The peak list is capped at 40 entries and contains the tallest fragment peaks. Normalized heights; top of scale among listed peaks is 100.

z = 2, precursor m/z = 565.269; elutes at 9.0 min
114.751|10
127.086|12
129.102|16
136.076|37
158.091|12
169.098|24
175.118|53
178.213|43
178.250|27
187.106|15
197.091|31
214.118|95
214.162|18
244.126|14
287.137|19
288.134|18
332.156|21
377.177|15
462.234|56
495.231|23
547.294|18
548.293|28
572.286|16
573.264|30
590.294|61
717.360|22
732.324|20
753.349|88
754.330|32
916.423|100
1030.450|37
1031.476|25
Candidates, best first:
1) VNYYQSNNK	99%
PTMs: none
Explained intensity: 59%
Backbone bonds with an ion: 5 of 8
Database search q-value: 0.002
Residues whose order the peaks leave open: S6-K9
Ions assigned:
114.751|10 none
127.086|12 none
129.102|16 y1-H2O+
136.076|37 imm Y
158.091|12 none
169.098|24 none
175.118|53 none
178.213|43 none
178.250|27 none
187.106|15 none
197.091|31 b2-NH3+
214.118|95 b2+
214.162|18 none
244.126|14 y2-NH3+
287.137|19 y5-NH3++
288.134|18 none
332.156|21 none
377.177|15 b3+
462.234|56 y4+
495.231|23 none
547.294|18 none
548.293|28 none
572.286|16 y5-H2O+
573.264|30 y5-NH3+
590.294|61 y5+
717.360|22 none
732.324|20 none
753.349|88 y6+
754.330|32 none
916.423|100 y7+
1030.450|37 y8+
1031.476|25 none

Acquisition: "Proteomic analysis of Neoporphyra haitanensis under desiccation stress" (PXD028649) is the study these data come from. The biological source of the sample is Pyropia haitanensis. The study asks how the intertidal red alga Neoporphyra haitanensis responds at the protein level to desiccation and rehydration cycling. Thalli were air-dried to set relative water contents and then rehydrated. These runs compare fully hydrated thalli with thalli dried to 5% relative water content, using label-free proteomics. Digest: trypsin. The spectra come from Orbitrap Fusion Lumos, and fragmentation was by HCD.